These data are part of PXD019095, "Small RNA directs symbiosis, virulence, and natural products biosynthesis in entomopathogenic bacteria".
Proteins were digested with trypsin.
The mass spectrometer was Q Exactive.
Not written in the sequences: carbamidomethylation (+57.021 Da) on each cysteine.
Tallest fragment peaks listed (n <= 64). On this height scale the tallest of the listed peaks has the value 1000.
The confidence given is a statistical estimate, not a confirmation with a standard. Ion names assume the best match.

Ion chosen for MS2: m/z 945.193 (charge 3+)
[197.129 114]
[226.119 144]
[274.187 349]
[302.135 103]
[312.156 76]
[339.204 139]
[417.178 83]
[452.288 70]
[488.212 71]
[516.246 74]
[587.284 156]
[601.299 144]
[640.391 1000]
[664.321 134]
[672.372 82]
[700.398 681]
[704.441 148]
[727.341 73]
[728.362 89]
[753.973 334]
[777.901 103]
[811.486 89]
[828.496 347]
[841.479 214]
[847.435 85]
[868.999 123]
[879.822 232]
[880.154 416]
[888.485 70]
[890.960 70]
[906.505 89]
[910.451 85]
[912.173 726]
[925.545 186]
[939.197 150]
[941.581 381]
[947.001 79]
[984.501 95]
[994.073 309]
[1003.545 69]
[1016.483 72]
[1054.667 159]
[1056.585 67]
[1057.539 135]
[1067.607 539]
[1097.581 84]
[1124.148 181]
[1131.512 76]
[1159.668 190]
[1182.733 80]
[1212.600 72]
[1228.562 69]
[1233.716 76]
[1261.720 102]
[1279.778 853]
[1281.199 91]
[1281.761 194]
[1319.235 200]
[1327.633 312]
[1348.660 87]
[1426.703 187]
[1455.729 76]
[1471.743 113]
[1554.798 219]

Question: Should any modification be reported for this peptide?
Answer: The answer is yes: deamidation on N3.

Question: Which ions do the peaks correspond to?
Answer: 640.391 y11^2+, 1279.778 y11, 912.173 y24^3+, 700.398 y6, 880.154 y23^3+ isotope, 941.581 y8, 274.187 y2, 828.496 y7, 753.973 y13^2+, 1327.633 b12, 994.073 y17^2+, 879.822 y23^3+, 1554.798 b14, 841.479 y22^3+, 1319.235 y23^2+, 1159.668 y20^2+, 1426.703 b13, 925.545 y16^2+, 1124.148 y19^2+, 1054.667 y9, 587.284 b6, 939.197 parent-H2O^3+, 704.441 y12^2+, 226.119 internal PQ, 601.299 internal PN[Deamidated]GFAI, 339.204 internal PQI, 664.321 b12^2+, 868.999 y15^2+, 197.129 b2, 777.901 b14^2+, 1261.720 y22^2+, 984.501 b9, 811.486 y14^2+, 847.435 b8, 1097.581 b10, 417.178 internal PN[Deamidated]GF, 1182.733 y10, 947.001 b17^2+, 312.156 b3, 516.246 b5, 1212.600 b11, 488.212 internal PN[Deamidated]GFA, 452.288 internal PQII, 1003.545 b18^2+

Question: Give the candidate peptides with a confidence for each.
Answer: VPN[Deamidated]GFAIFHLDDVKPQIIKPLSEVR, probability 0.98